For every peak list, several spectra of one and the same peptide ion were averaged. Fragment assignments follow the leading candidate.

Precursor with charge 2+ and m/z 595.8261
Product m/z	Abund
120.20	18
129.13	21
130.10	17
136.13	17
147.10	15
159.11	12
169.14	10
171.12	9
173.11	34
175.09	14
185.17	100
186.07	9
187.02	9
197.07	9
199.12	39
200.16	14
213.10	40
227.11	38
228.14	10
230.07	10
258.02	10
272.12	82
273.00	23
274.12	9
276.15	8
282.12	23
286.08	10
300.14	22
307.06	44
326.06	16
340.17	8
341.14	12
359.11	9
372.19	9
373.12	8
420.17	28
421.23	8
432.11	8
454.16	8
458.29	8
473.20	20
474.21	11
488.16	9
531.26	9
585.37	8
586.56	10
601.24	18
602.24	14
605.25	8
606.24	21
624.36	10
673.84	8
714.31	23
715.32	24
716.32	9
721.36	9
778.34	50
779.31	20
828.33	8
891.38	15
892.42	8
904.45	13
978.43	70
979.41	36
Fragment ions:
ion	m/z
y1 +K	147.10
y2 +C(+57.02)	307.06
y3 +I	420.17
y5 +SV	606.24
y6 +D	721.36
y7 +G	778.34
y8 +L	891.38
y9 +S	978.43
b2 +VL	213.10
b3 +S	300.14
b6 +LGD	585.37
y1-H2O	129.13
b3-H2O	282.12
a2	185.17
a3	272.12
y3 M+1	421.23
y7 M+1	779.31
y8 M+1	892.42
y9 M+1	979.41
Interpretation: VLSLGDSVIC(+57.02)K 99%
Modified residues: carbamidomethylation on C10; Molecular formula: C51H91N13O17S; Explained intensity: 51%; Cleavages seen: 8 of 10

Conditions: Material from Zea mays was analysed. Fragmentation technique: HCD. Fragment tolerance: 0.5 m/z.